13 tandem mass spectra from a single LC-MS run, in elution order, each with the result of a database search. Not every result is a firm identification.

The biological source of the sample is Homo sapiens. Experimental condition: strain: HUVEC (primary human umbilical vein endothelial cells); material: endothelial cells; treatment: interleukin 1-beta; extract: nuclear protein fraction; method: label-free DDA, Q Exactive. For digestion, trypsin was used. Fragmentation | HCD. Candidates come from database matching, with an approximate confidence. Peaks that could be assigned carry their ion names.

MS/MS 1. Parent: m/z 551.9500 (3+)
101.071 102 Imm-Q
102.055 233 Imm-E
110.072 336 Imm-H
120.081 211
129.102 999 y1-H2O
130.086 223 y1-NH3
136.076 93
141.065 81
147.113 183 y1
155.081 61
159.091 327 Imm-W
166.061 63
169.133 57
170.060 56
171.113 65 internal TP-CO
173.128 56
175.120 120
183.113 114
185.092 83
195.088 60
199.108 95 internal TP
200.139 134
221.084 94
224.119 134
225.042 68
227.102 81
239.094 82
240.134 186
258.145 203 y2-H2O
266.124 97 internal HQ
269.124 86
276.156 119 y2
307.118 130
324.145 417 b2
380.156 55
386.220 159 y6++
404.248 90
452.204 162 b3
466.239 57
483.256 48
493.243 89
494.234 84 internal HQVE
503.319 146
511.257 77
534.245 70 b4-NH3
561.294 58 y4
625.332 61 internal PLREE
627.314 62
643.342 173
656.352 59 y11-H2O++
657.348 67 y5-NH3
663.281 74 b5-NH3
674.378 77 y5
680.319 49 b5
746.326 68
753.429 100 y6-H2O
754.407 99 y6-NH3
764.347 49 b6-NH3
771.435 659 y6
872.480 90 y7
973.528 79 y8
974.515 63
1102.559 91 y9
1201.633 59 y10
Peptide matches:
  WHQVETTPLREEK selected as M+1 (confidence 0.90)
Matched intensity: 65% | Backbone bonds with an ion: 10 of 12 | Observed mass: 1652.828 Da (M+1 peak)

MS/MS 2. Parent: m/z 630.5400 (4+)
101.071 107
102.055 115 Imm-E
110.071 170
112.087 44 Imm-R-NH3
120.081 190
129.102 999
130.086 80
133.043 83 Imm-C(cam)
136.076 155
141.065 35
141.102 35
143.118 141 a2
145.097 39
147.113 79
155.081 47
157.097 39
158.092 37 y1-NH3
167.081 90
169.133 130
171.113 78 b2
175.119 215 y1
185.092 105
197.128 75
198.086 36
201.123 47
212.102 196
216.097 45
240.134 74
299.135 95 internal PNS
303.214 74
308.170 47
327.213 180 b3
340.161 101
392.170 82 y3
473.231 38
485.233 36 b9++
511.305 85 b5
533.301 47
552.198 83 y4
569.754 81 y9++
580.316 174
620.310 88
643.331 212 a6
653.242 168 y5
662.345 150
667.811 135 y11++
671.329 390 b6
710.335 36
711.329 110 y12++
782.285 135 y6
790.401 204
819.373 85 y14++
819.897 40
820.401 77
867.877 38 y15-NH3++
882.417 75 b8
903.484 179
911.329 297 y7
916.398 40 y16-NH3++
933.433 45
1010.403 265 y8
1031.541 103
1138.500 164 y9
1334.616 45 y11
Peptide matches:
  GLRPSC[Carbamidomethyl]PNSQ[Deamidated]SPVKVEETC[Carbamidomethyl]GC[Carbamidomethyl]R (confidence 0.95)
Precursor error: -2.1 ppm | Matched intensity: 46% | Backbone bonds with an ion: 16 of 21 | Observed mass: 2518.131 Da

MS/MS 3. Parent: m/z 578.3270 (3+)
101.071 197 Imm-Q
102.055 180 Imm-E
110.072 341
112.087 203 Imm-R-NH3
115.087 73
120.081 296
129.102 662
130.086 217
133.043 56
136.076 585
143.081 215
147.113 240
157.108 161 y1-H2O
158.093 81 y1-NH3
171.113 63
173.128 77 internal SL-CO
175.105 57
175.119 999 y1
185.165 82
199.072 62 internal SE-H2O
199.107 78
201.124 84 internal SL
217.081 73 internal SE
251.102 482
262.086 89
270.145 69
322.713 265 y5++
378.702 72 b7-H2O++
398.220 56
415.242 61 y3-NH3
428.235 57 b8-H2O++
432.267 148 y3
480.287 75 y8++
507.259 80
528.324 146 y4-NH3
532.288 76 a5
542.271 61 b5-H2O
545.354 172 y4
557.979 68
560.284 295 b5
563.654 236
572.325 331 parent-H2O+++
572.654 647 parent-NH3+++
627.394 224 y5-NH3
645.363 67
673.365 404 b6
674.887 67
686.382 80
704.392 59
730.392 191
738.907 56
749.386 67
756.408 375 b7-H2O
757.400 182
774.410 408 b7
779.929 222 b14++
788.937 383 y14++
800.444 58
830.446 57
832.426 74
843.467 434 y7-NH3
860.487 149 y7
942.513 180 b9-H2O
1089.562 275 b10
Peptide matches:
  RTQSSLTVSEVLTRR (confidence 0.99)
Precursor error: +0.0 ppm | Matched intensity: 60% | Backbone bonds with an ion: 9 of 14 | Observed mass: 1731.959 Da

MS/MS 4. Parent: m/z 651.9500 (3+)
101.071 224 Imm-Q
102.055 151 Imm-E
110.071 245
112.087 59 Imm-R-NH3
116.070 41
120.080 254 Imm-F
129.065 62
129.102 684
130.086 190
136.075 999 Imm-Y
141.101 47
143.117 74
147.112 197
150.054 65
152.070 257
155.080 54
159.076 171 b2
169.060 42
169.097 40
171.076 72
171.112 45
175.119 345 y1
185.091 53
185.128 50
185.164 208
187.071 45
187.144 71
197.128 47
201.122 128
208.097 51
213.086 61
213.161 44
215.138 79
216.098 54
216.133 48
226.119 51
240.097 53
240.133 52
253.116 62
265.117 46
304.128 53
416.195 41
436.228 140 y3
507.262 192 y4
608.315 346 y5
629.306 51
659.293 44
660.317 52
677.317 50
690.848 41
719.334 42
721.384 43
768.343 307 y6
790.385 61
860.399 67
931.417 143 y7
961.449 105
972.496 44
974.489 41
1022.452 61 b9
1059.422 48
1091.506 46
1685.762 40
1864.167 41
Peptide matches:
  ASKEQEGEYYC[Carbamidomethyl]TAFNR selected as M+1 (confidence 0.70)
  ASKEQ[Deamidated]EGEYYC[Carbamidomethyl]TAFNR (confidence 0.20)
A deamidated peptide is hard to tell from a heavier isotope of the unmodified one.
Observed mass: 1952.828 Da (M+1 peak)

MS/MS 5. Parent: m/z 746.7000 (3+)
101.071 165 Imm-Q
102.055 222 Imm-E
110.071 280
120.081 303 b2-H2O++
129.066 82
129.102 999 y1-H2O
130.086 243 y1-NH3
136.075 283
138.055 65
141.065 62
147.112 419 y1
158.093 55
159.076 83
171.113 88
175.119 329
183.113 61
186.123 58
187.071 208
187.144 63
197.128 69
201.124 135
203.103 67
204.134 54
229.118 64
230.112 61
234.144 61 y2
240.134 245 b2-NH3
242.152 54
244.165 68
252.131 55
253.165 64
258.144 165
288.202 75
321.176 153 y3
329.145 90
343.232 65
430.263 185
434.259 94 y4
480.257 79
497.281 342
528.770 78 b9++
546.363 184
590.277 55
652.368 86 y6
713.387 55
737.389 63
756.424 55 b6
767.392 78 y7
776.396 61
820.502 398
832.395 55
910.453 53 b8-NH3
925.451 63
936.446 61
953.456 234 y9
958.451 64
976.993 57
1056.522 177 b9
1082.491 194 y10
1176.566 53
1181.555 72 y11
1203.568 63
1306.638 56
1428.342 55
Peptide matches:
  KQKELENGEVEGEDAFLSSK selected as M+1 (confidence 0.90)
Matched intensity: 45% | Backbone bonds with an ion: 10 of 19 | Observed mass: 2237.078 Da (M+1 peak)

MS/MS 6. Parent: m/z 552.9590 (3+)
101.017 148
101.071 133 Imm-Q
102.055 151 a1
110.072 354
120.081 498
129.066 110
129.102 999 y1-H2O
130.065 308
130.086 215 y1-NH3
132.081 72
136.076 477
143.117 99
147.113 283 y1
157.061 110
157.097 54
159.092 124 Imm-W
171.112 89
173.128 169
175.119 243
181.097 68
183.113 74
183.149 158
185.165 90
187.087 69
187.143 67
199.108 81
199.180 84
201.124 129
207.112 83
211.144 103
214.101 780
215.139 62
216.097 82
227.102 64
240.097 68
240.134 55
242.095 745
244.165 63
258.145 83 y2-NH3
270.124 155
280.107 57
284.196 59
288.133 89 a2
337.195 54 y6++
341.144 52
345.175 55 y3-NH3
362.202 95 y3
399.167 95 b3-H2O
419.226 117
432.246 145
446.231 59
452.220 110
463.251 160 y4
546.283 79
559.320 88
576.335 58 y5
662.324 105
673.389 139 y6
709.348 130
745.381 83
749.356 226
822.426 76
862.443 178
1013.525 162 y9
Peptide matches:
  EWTVKPENPLTSQK (confidence 0.90)
Precursor error: +2.0 ppm | Matched intensity: 28% | Backbone bonds with an ion: 6 of 13 | Observed mass: 1655.855 Da

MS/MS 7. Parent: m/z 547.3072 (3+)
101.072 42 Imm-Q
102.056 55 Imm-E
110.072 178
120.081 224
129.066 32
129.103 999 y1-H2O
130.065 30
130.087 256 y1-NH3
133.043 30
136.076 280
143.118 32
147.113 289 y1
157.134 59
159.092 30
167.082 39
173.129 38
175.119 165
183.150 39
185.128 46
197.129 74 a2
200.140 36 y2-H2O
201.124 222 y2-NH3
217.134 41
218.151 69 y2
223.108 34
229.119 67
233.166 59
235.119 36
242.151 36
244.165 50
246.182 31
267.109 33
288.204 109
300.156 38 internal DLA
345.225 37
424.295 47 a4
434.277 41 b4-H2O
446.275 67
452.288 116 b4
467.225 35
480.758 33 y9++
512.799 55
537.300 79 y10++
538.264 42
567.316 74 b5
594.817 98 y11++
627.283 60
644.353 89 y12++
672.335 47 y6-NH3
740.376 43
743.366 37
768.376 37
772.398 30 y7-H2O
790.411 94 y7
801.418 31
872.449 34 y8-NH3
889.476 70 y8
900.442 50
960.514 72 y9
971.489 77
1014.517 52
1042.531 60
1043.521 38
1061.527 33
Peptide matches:
  [Gln->pyro-Glu]-QLKVDLAVTRDEAAK (confidence 0.99)
Precursor error: +3.5 ppm | Matched intensity: 55% | Backbone bonds with an ion: 8 of 14 | Observed mass: 1638.900 Da

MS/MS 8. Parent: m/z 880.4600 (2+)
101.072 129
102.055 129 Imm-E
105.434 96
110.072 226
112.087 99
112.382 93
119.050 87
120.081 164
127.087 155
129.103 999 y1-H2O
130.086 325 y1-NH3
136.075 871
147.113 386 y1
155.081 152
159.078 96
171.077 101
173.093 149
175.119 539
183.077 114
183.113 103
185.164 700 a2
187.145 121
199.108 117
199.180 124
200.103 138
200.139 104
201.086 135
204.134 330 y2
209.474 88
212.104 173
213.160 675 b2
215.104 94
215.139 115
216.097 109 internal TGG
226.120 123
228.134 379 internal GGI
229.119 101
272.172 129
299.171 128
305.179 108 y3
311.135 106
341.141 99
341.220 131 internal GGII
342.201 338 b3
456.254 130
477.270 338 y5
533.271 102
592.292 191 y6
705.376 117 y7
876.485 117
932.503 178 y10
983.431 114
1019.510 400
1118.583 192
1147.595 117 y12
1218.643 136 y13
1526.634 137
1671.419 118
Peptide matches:
  VLEAQ[Deamidated]ANTGGIIDTATGK (confidence 0.80)
  VLEAQANTGGIIDTATGK selected as M+1 (confidence 0.20)
A deamidated peptide is hard to tell from a heavier isotope of the unmodified one.
Observed mass: 1758.905 Da

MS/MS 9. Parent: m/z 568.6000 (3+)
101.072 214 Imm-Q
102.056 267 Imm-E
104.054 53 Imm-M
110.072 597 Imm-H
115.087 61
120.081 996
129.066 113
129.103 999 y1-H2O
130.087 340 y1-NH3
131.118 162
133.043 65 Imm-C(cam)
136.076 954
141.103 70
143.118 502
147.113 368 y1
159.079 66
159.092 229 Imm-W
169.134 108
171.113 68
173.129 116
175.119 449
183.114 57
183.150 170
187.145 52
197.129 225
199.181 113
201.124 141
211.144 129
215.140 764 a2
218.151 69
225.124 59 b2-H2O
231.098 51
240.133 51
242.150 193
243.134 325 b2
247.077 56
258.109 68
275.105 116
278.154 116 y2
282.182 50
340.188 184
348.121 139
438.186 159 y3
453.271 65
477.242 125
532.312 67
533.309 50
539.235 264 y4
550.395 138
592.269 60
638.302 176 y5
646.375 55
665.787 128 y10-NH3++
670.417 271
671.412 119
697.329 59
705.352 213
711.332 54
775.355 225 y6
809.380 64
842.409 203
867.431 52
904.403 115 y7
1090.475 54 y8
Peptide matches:
  IELQEWEHVTC[Carbamidomethyl]MK selected as M+1 (confidence 0.55)
  IELQ[Deamidated]EWEHVTC[Carbamidomethyl]MK (confidence 0.35)
A deamidated peptide is hard to tell from a heavier isotope of the unmodified one.
Observed mass: 1702.778 Da (M+1 peak)

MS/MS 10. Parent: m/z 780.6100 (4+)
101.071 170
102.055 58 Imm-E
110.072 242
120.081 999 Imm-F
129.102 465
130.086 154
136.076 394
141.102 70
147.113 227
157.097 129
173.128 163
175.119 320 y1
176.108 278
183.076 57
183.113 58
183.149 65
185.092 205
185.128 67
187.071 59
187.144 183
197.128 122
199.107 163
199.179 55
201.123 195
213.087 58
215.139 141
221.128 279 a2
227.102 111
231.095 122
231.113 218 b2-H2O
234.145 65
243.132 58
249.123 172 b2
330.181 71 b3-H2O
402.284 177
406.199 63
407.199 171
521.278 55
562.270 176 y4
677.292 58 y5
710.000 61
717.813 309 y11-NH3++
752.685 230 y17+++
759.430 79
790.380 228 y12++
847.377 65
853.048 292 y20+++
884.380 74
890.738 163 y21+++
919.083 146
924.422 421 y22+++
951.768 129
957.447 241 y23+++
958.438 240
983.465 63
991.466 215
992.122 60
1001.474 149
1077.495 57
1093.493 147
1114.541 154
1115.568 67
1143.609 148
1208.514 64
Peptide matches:
  FTVTIGEDEREFDKENEVFRDWNSR selected as M+1 (confidence 0.65)
  FTVTIGEDEREFDKEN[Deamidated]EVFRDWNSR (confidence 0.20)
A deamidated peptide is hard to tell from a heavier isotope of the unmodified one.
Observed mass: 3118.411 Da (M+1 peak)

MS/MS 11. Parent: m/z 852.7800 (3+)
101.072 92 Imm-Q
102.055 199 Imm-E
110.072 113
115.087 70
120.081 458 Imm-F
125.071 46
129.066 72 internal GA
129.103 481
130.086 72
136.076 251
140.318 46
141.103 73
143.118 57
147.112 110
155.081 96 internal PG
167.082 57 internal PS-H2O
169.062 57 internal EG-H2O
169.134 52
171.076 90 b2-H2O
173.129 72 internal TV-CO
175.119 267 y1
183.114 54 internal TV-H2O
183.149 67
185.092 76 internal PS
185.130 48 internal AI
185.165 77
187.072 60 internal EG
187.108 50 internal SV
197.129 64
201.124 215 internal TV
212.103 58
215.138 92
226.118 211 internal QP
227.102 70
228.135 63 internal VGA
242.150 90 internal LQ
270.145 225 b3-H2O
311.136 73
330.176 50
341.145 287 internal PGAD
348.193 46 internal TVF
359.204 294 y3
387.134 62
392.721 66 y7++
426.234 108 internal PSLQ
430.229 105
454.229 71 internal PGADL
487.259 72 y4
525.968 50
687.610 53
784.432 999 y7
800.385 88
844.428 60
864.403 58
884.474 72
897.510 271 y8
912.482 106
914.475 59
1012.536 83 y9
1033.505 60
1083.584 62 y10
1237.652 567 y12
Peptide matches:
  STVFLSVGAIEGSAPGADLPSLQPSR (confidence 0.90)
Precursor error: -1.9 ppm | Matched intensity: 67% | Backbone bonds with an ion: 8 of 25 | Observed mass: 2555.318 Da

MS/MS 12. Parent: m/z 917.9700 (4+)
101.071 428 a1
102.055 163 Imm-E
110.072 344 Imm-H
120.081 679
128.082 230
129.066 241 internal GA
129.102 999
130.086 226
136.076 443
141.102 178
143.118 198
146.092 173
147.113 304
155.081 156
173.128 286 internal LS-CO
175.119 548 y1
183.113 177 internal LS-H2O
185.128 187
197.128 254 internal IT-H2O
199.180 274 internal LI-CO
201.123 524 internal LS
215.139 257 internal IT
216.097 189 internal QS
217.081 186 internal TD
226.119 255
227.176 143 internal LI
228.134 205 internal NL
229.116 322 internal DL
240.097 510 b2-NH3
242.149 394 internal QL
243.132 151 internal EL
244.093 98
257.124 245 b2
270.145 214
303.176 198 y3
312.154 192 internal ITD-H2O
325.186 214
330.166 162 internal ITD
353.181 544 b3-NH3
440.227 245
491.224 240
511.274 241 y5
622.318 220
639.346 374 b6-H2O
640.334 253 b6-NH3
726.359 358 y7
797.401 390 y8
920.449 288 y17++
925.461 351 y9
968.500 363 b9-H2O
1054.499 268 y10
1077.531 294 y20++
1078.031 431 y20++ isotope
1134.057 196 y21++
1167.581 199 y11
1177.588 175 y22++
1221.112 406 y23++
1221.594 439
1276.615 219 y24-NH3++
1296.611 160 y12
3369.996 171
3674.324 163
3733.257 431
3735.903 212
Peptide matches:
  QQLSSLITDLQSSISNLSQAKEELEQASQAHGAR selected as M+1 (confidence 0.90)
Matched intensity: 64% | Backbone bonds with an ion: 15 of 33 | Observed mass: 3667.851 Da (M+1 peak)

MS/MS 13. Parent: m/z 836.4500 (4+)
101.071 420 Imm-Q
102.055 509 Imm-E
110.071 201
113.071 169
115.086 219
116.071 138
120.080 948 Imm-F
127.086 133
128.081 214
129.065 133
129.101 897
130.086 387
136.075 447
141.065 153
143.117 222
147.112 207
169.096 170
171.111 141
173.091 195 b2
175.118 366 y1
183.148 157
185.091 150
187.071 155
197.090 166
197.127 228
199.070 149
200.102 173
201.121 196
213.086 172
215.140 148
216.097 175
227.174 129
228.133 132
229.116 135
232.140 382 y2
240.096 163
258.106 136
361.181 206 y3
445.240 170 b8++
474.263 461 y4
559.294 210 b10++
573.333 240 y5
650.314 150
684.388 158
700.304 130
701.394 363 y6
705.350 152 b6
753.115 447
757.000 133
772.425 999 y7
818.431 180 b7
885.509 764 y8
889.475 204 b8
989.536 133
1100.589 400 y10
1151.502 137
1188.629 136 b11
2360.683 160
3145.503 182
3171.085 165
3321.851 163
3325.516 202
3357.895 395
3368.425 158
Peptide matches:
  ATEKFQLAVEALEQEKQGLQSQIAQVLEGR selected as M+1 (confidence 0.90)
Matched intensity: 45% | Backbone bonds with an ion: 15 of 29 | Observed mass: 3341.771 Da (M+1 peak)